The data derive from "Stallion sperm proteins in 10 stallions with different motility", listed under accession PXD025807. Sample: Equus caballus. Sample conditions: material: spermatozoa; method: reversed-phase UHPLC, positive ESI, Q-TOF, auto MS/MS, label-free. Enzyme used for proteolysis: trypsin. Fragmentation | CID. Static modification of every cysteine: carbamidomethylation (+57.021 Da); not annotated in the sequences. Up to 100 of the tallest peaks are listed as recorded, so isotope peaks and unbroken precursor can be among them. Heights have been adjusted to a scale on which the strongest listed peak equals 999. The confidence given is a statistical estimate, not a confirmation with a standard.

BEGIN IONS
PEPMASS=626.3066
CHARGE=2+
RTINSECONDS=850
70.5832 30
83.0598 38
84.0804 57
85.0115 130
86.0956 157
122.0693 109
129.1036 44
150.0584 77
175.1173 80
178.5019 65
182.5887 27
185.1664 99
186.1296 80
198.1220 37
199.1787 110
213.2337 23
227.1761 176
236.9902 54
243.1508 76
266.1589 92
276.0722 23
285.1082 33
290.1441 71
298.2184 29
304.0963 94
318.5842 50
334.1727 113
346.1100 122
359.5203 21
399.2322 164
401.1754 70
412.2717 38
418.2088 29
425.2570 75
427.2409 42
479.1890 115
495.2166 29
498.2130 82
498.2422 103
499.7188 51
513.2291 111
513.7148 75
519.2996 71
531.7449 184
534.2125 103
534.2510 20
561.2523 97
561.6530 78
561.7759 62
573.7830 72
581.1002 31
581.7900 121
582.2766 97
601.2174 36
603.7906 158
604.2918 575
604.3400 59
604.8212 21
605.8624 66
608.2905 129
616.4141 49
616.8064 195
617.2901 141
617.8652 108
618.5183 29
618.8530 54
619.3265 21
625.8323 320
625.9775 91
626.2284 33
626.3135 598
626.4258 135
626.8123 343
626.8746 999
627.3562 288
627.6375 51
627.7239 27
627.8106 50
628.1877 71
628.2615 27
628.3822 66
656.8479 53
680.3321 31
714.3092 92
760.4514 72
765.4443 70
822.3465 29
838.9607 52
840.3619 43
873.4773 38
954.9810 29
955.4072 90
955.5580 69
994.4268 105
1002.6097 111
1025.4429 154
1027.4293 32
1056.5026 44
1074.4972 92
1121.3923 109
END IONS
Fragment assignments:
immonium L/I 86.0956
y1 175.1173
a2 199.1787
b2 227.1761
y2 290.1441
b3 298.2184
y3-NH3 401.1754
y3 418.2088
y8²⁺ 513.2291
y9-NH3²⁺ 561.2523
y5 680.3321
y6-H2O 822.3465
y6 840.3619
y8 1025.4429
Candidate peptides:
  LIANCVYQDR (confidence 90%)
Modified residues: only the fixed ones; Theoretical neutral mass: 1250.6078 Da; Precursor mass error: -7.3 ppm; Backbone bonds with an ion: 7 of 9; Taxon: Equus caballus; Order not shown by the fragments: V6-Y7